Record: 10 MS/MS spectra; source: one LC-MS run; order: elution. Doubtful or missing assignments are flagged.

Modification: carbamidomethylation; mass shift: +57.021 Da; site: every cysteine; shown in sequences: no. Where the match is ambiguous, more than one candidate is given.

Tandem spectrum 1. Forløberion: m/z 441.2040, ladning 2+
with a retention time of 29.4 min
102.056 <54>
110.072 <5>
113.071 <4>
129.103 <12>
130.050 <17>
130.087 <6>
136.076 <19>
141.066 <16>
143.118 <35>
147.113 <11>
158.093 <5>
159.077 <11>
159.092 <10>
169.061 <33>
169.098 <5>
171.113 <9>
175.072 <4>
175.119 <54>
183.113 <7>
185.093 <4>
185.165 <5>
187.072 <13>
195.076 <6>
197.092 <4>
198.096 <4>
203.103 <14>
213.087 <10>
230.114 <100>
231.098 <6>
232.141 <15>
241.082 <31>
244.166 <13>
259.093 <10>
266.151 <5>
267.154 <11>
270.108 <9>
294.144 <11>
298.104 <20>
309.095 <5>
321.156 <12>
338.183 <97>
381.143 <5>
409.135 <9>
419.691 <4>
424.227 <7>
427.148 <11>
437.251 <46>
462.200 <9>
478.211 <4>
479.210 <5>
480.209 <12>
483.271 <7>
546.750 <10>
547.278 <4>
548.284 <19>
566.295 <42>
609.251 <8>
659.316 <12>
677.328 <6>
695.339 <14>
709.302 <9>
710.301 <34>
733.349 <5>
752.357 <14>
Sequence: EGEEVYR - firm, 99%
Modifications: none
Identified fragments: 175.12 = y1 +R, 338.18 = y2 +Y, 437.25 = y3 +V, 566.30 = y4 +E, 695.34 = y5 +E, 752.36 = y6 +G, 187.07 = b2 +EG, 158.09 = y1-NH3, 321.16 = y2-NH3, 548.28 = y4-H2O, 677.33 = y5-H2O, 169.06 = b2-H2O, 298.10 = b3-H2O, 427.15 = b4-H2O, 102.06 = a1, 159.08 = a2, 231.10 = int(EE-CO), 241.08 = int(EE-H2O), 259.09 = int(EE), 136.08 = immonium Y

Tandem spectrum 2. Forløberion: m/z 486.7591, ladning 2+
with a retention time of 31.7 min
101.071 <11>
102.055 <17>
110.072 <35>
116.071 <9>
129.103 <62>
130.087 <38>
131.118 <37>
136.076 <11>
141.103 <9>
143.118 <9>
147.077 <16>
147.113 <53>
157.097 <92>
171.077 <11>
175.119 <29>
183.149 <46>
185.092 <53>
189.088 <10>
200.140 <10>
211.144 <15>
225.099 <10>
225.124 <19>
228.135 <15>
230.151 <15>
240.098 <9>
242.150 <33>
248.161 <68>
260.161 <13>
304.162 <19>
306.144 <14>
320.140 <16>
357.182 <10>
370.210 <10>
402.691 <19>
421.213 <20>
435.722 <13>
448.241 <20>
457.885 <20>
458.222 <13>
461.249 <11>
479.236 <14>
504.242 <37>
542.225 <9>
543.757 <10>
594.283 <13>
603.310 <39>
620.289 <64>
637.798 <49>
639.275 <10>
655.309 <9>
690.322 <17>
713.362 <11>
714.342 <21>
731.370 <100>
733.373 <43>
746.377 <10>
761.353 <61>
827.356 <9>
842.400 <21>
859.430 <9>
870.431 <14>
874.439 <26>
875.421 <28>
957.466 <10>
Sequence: LQQVAEER - good, 95%
Modifications: none
Identified fragments: 175.12 = y1 +R, 304.16 = y2 +E, 504.24 = y4 +AE, 603.31 = y5 +V, 731.37 = y6 +Q, 859.43 = y7 +Q, 242.15 = b2 +LQ, 370.21 = b3 +Q, 713.36 = y6-H2O, 714.34 = y6-NH3, 357.18 = y6-H2O 2+, 842.40 = y7-NH3, 421.21 = y7-H2O 2+, 225.12 = b2-NH3, 101.07 = immonium Q, 102.06 = immonium E

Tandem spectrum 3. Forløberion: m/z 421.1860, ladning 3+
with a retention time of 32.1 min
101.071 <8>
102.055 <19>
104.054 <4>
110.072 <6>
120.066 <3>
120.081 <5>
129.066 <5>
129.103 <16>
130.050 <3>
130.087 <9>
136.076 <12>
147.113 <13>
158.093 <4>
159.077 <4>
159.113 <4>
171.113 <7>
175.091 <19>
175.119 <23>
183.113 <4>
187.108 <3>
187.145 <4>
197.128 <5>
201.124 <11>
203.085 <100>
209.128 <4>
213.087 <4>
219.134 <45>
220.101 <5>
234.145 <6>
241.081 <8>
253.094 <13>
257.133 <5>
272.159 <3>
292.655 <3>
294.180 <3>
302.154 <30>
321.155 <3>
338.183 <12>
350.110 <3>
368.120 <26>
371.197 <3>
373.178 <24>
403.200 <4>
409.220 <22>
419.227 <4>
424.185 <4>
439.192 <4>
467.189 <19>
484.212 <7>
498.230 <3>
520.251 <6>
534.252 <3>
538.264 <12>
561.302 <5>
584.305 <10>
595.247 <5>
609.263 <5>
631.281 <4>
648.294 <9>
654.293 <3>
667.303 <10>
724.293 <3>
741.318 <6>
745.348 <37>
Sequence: DHDVQEEAYR - firm, 99%
Modifications: none
Identified fragments: 175.12 = y1 +R, 338.18 = y2 +Y, 409.22 = y3 +A, 538.26 = y4 +E, 667.30 = y5 +E, 253.09 = b2 +DH, 368.12 = b3 +D, 467.19 = b4 +V, 595.25 = b5 +Q, 724.29 = b6 +E, 158.09 = y1-NH3, 321.16 = y2-NH3, 520.25 = y4-H2O, 350.11 = b3-H2O, 439.19 = a4, 631.28 = prec 2+, 101.07 = immonium Q, 102.06 = immonium E, 110.07 = immonium H, 136.08 = immonium Y

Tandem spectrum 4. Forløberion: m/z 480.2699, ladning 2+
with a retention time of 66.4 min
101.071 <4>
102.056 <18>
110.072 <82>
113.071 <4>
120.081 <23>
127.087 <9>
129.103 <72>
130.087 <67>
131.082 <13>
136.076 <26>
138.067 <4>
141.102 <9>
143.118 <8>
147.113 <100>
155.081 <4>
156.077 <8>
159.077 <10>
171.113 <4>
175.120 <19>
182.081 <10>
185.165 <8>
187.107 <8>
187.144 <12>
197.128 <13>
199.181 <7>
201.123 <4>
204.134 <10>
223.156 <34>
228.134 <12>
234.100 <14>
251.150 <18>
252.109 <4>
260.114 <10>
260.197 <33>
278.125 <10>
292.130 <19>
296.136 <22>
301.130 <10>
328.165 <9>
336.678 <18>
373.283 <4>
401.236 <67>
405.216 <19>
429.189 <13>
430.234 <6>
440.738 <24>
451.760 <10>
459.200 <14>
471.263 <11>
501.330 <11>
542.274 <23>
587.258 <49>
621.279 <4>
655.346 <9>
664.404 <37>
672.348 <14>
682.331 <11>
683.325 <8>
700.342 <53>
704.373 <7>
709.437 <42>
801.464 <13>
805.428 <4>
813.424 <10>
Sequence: no reliable match

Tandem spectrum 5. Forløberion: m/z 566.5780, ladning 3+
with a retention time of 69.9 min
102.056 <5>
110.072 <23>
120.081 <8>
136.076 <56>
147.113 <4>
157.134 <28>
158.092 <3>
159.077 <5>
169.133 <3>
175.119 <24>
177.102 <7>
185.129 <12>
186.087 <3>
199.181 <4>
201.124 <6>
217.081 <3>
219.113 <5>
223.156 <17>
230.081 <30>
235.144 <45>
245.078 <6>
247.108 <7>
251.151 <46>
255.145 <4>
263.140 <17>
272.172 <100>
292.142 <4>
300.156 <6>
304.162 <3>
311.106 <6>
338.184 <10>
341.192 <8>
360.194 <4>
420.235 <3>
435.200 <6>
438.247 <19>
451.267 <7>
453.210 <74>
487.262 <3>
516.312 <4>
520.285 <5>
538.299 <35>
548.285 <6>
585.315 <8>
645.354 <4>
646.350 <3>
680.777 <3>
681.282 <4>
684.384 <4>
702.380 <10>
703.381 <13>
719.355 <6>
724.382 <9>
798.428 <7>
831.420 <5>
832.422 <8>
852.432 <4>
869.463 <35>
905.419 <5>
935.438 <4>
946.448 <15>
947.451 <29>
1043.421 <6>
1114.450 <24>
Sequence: no reliable match

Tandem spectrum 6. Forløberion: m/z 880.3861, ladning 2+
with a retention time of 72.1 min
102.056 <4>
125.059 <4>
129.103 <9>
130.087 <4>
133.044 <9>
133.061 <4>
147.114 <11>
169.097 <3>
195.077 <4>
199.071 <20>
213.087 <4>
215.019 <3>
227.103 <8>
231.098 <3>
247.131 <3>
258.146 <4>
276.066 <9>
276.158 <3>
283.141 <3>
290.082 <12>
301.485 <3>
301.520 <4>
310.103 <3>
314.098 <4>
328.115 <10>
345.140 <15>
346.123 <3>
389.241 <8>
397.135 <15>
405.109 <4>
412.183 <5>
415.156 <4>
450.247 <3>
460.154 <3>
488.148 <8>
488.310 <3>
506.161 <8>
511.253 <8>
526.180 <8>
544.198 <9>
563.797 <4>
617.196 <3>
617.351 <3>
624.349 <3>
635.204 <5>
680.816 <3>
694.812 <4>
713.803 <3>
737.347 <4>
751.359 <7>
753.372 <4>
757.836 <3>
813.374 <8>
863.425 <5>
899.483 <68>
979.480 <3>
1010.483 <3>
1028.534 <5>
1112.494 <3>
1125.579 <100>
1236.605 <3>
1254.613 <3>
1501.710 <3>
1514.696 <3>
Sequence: ETDCEPEPGQEVLEK - firm, 99%
Modifications: only the fixed ones
Identified fragments: 147.11 = y1 +K, 276.16 = y2 +E, 389.24 = y3 +L, 488.31 = y4 +V, 617.35 = y5 +E, 899.48 = y8 +PGQ, 450.25 = y8 2+, 1028.53 = y9 +E, 1125.58 = y10 +P, 1254.61 = y11 +E, 231.10 = b2 +ET, 346.12 = b3 +D, 506.16 = b4 +C, 635.20 = b5 +E, 129.10 = y1-H2O, 130.09 = y1-NH3, 258.15 = y2-H2O, 1236.61 = y11-H2O, 213.09 = b2-H2O, 328.12 = b3-H2O, 488.15 = b4-H2O, 617.20 = b5-H2O, 102.06 = a1, 227.10 = int(EP), 276.07 = int(DC), 283.14 = int(PGQ), 290.08 = int(CE), 405.11 = int(DCE), 412.18 = int(EPGQ), 511.25 = int(PGQEV), 133.04 = immonium C(cam)

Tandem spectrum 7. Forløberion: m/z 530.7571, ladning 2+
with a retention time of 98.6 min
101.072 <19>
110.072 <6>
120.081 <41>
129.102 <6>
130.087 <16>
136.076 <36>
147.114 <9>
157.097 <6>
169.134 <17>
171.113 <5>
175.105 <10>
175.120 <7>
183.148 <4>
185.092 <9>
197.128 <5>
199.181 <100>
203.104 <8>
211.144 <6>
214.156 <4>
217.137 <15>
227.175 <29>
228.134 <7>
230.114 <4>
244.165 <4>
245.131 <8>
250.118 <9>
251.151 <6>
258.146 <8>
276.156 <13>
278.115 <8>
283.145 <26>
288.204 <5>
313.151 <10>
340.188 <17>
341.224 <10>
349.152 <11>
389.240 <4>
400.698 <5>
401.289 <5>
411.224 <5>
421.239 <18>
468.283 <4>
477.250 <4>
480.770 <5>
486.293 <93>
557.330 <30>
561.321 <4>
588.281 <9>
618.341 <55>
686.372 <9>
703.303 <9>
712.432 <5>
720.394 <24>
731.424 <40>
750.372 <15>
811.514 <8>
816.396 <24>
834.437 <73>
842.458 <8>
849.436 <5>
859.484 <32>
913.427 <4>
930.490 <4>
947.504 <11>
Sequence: QVLSCDNPK - fair, 65%
Identified fragments: 147.11 = y1 +K, 244.17 = y2 +P, 228.13 = b2 +QV, 341.22 = b3 +L, 588.28 = b5 +SC, 703.30 = b6 +D, 129.10 = y1-H2O, 130.09 = y1-NH3, 411.22 = b4-NH3, 101.07 = a1
Probable second peptide in the scan: LLNYAPLEK, 2+, precursor 530.81. Ions: 227.18 = b2, 276.16 = y2, 389.24 = y3, 486.29 = y4, 557.33 = y5, 720.39 = y6, 834.44 = y7

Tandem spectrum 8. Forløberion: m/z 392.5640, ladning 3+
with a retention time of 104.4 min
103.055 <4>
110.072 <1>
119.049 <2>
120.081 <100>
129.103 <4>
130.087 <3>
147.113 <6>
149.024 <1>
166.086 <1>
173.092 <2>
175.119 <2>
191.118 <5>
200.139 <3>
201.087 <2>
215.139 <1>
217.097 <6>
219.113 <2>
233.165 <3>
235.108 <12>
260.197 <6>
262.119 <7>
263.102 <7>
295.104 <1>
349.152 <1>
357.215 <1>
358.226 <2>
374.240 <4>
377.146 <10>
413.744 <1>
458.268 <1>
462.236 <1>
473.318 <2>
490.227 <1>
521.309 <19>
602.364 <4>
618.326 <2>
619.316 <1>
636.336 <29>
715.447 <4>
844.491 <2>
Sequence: IFAEIEGLKR - good, 90%
Modifications: none
Identified fragments: 175.12 = y1 +R, 473.32 = y4 +GLK, 602.36 = y5 +E, 715.45 = y6 +I, 358.23 = y6 2+, 844.49 = y7 +E, 458.27 = y8 2+ +A, 200.14 = y3-NH3 2+, 413.74 = y7-H2O 2+, 233.17 = a2, 173.09 = int(AE-CO), 191.12 = int(FA-CO), 201.09 = int(AE), 219.11 = int(FA), 120.08 = immonium F

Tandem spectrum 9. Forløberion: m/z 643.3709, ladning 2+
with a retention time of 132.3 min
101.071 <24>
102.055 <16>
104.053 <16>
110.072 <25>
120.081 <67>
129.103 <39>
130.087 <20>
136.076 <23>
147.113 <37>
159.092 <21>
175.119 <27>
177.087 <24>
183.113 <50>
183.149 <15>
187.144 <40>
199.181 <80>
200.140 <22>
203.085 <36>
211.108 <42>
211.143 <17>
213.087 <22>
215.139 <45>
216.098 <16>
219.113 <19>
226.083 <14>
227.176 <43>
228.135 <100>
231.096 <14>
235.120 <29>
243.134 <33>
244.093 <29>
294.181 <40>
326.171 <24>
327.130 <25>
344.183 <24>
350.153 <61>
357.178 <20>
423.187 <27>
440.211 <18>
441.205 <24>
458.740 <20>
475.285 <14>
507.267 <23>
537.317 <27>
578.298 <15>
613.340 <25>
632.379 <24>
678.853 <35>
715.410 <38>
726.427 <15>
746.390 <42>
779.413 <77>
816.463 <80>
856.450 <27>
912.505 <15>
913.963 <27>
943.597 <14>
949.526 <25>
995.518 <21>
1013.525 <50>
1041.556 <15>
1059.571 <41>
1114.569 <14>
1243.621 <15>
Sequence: IIEDLNILQSK - fair, 65%
Identified fragments: 147.11 = y1 +K, 475.29 = y4 +LQS, 1059.57 = y9, 227.18 = b2 +II, 129.10 = y1-H2O, 130.09 = y1-NH3, 912.51 = y8-H2O, 1041.56 = y9-H2O, 199.18 = a2, 101.07 = immonium Q, 102.06 = immonium E
Probable second peptide in the scan: LNETILETPHPLM[+15.9949]FQK, 3+, precursor 643.00. Ions: 228.14 = b2, 357.18 = b3, 779.41 = y6, 1013.53 = y8, 1114.57 = y9, 1243.62 = y10

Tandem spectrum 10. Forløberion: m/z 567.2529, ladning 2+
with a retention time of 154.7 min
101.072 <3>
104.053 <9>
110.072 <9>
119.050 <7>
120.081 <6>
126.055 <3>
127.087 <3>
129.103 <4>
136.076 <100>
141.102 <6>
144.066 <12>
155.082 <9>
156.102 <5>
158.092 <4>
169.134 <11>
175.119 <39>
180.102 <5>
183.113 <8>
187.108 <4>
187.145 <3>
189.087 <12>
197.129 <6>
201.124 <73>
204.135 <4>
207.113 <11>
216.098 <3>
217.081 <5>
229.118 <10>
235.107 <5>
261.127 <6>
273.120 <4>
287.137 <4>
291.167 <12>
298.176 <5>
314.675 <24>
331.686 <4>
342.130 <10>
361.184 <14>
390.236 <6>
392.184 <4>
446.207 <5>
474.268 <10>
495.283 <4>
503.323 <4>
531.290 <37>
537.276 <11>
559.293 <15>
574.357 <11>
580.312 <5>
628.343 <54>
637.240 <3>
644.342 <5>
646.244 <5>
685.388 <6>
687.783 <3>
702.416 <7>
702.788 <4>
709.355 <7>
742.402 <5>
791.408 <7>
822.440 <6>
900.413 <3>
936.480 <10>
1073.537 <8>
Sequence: no confident match
Several fragments fit a peptide of similar m/z: DTPVTIHNLEEYLR, 3+, precursor 567.29. Ions: 175.12 = y1, 217.08 = b2, 580.31 = y4, 709.36 = y5, 822.44 = y6, 936.48 = y7, 1073.54 = y8

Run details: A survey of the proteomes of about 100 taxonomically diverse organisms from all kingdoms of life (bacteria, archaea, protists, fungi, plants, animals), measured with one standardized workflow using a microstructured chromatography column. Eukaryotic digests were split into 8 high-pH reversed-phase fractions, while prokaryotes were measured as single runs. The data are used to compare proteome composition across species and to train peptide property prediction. Conditions of this sample: organism: Gallus gallus; fraction: high-pH fraction 7. Cleaved with trypsin. Instrument: Q Exactive; fragmentation: HCD.